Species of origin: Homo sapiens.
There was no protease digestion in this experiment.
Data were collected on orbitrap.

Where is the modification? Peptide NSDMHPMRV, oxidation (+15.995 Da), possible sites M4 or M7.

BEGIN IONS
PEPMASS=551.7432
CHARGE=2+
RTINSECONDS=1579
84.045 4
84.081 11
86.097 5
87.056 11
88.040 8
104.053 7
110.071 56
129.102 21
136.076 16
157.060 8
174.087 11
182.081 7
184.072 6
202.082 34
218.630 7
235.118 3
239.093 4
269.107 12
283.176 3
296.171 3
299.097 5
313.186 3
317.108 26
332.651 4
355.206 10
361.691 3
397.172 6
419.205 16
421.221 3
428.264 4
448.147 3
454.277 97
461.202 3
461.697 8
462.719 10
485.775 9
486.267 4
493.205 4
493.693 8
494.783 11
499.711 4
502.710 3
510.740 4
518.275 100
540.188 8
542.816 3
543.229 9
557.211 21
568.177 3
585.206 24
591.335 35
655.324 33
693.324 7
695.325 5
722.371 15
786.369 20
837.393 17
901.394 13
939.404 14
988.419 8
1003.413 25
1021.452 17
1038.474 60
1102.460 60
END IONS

The site turns out to be M7: NSDMHPM[Oxidation]RV. When tested against y4 at 518.275, b5 at 585.206 and y5 at 655.324, the placement at M7 holds and the placement at M4 does not.

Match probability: 0.99
Peak identities: 421.221 is y3 | 518.275 is y4 | 655.324 is y5 | 786.369 is y6 | 901.394 is y7 | 988.419 is y8 | 202.082 is b2 | 317.108 is b3 | 448.147 is b4 | 585.206 is b5 | 493.205 is b8^2 | 454.277 is y4-CH4SO | 591.335 is y5-CH4SO | 722.371 is y6-CH4SO | 184.072 is b2-H2O | 299.097 is b3-H2O | 568.177 is b5-NH3 | 87.056 is a1 | 174.087 is a2 | 557.211 is a5 | 543.229 is precursor-NH3^2 | 88.040 is imm D | 104.053 is imm M | 110.071 is imm H